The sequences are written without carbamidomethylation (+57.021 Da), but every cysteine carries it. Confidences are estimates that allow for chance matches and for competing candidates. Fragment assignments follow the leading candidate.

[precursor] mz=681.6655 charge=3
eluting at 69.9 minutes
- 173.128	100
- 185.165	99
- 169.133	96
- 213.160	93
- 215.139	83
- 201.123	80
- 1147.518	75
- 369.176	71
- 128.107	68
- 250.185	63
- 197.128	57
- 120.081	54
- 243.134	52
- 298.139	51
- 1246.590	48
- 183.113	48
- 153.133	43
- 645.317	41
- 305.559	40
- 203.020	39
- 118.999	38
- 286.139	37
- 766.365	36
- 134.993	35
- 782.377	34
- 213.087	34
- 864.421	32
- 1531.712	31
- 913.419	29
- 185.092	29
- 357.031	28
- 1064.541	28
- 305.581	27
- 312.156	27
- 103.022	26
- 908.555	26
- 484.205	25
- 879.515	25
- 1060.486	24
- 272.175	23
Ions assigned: imm F (120.08) | y1 (153.13) | a2 (173.13) | b2-H2O (183.11) | b2 (201.12) | internal GDI (286.14) | b3-H2O (298.14) | internal DPV (312.16) | internal DPVG (369.18) | y5 (645.32) | y13(2+) (766.37) | y6 (782.38) | y15(2+) (864.42) | y7 (913.42) | y8 (1060.49) | y9 (1147.52) | y10 (1246.59) | y13 (1531.71)
Putative peptide: VTDPVGDIVSFMHSFEEK[Label:13C(6)] (prob. 99%)
Monoisotopic mass: 2041.9762 Da | Precursor error: -0.8 ppm | Precursor neutral mass: 2041.975 Da

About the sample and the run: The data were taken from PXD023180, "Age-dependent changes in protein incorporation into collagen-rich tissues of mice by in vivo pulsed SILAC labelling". The sample derives from Mus musculus. Recorded for this sample: treatment: pulsed SILAC heavy lysine diet. Enzyme used for proteolysis: trypsin. Peptide fragmentation: HCD.